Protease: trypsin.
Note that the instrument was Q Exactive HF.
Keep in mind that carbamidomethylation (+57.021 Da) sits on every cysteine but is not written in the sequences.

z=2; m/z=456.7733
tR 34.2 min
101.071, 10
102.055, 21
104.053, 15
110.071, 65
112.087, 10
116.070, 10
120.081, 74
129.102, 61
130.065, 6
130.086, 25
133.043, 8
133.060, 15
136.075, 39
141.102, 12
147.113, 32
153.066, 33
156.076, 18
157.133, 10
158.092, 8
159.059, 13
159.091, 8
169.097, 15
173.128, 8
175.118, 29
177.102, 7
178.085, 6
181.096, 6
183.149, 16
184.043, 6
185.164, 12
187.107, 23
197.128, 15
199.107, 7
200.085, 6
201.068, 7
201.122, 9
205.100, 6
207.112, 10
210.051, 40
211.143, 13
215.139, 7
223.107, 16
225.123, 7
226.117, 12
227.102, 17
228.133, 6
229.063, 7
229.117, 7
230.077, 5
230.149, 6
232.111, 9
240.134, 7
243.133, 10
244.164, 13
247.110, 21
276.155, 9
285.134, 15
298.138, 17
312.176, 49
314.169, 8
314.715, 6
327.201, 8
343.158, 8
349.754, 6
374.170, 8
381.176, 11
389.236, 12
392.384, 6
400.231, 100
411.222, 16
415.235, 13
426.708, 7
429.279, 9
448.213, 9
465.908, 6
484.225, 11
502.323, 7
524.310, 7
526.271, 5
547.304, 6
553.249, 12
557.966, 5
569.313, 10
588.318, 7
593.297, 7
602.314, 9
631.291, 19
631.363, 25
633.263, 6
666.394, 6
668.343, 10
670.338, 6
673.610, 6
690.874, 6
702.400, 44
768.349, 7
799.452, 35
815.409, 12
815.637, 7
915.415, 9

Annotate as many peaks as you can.
102.055: E immonium, 129.102: y1-H2O, 130.086: y1-NH3, 147.113: y1, 183.149: a2, 211.143: b2, 276.155: y2, 298.138: int. PAE, 314.169: int. AEI, 389.236: y3, 400.231: y7²⁺, 411.222: b4, 502.323: y4, 524.310: b5, 631.363: y5, 702.400: y6, 799.452: y7

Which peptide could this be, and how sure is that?
LPAEILEK
Confidence in the match: 0.99

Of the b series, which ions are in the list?
b2, b4 and b5.

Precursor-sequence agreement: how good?
The calculated m/z comes out at 456.7737, for an error of -0.8 ppm.

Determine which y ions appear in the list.
y1, y2, y3, y4, y5, y6 and y7.

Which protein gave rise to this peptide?
Nucleolar protein 7-like (LOC116293365, A0A6P8HVG2, Actinia tenebrosa), residues 115 to 122.